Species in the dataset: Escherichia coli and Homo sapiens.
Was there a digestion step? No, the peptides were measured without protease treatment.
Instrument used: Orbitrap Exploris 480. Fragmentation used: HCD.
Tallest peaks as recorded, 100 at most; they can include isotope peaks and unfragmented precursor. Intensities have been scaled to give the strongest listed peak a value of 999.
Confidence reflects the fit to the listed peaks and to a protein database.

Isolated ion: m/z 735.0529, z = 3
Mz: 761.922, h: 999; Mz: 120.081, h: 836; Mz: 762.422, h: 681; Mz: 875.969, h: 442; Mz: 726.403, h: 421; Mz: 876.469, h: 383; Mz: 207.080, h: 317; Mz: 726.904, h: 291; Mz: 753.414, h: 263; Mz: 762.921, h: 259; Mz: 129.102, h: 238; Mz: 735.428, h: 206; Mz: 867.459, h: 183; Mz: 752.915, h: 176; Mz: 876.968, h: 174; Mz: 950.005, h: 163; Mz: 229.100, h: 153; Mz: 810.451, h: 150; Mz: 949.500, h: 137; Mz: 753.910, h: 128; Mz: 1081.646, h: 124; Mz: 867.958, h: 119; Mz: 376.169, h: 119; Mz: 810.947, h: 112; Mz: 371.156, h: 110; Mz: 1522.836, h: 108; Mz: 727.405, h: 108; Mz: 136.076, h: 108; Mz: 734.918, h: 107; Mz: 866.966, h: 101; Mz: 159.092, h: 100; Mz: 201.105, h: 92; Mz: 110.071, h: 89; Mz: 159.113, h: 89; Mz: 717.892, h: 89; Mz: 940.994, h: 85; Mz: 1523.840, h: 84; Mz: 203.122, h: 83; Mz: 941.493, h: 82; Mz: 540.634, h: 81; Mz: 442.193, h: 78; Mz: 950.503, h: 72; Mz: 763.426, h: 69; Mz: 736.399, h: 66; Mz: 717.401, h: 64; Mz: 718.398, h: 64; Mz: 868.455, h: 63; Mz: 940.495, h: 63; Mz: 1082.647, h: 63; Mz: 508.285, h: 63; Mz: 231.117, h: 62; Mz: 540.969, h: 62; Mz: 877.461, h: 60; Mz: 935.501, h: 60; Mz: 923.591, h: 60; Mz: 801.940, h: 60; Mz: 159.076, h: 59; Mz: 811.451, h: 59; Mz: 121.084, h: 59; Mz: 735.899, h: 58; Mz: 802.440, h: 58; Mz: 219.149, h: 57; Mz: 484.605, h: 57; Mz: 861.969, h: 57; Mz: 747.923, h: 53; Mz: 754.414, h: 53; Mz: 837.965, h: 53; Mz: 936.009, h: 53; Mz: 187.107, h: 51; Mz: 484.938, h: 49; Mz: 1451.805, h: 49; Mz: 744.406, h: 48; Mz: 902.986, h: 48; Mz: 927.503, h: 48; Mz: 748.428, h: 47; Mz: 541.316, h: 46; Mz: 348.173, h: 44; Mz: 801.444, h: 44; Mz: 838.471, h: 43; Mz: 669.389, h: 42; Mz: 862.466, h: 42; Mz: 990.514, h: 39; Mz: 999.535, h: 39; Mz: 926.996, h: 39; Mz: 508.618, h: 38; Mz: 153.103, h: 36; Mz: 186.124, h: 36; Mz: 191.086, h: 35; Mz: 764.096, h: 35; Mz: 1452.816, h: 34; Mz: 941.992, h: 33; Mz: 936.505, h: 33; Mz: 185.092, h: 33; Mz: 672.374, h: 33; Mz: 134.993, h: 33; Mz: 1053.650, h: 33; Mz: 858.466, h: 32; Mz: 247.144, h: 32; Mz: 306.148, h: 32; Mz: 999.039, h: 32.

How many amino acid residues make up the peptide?
A total of 22 residues.

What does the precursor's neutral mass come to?
In daltons, 2202.137, from (m/z − 1.00728) × 3.

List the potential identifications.
QGGAKRVIISAPSADAPMFVMG [99%]

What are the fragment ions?
m/z 207.080: y2
m/z 306.148: y3
m/z 923.591: b9
m/z 1081.646: b11
m/z 1451.805: b15
m/z 726.403: b15++
m/z 1522.836: b16
m/z 761.922: b16++
m/z 810.451: b17++
m/z 875.969: b18++
m/z 949.500: b19++
m/z 999.039: b20++
m/z 717.401: b15-H2O++
m/z 717.892: b15-NH3++
m/z 752.915: b16-H2O++
m/z 753.414: b16-NH3++
m/z 801.444: b17-H2O++
m/z 801.940: b17-NH3++
m/z 866.966: b18-H2O++
m/z 867.459: b18-NH3++
m/z 940.495: b19-H2O++
m/z 940.994: b19-NH3++
m/z 990.514: b20-NH3++
m/z 1053.650: a11
m/z 159.076: int. SA
m/z 185.092: int. PS
m/z 201.105: int. PM-CO
m/z 203.122: int. VM-CO
m/z 219.149: int. FV-CO
m/z 229.100: int. PM
m/z 231.117: int. VM
m/z 247.144: int. FV
m/z 371.156: int. PSAD
m/z 376.169: int. PMF
m/z 442.193: int. PSADA
m/z 120.081: imm. F
m/z 121.084: imm. F M+1
m/z 718.398: b15-NH3++ M+1
m/z 726.904: b15++ M+1
m/z 727.405: b15++ M+2
m/z 753.910: b16-NH3++ M+1
m/z 754.414: b16-NH3++ M+2
m/z 762.422: b16++ M+1
m/z 762.921: b16++ M+2
m/z 763.426: b16++ M+3
m/z 802.440: b17-NH3++ M+1
m/z 810.947: b17++ M+1
m/z 811.451: b17++ M+2
m/z 867.958: b18-NH3++ M+1
m/z 868.455: b18-NH3++ M+2
m/z 876.469: b18++ M+1
m/z 876.968: b18++ M+2
m/z 877.461: b18++ M+3
m/z 941.493: b19-NH3++ M+1
m/z 941.992: b19-NH3++ M+2
m/z 950.005: b19++ M+1
m/z 950.503: b19++ M+2
m/z 999.535: b20++ M+1
m/z 1082.647: b11 M+1
m/z 1452.816: b15 M+1
m/z 1523.840: b16 M+1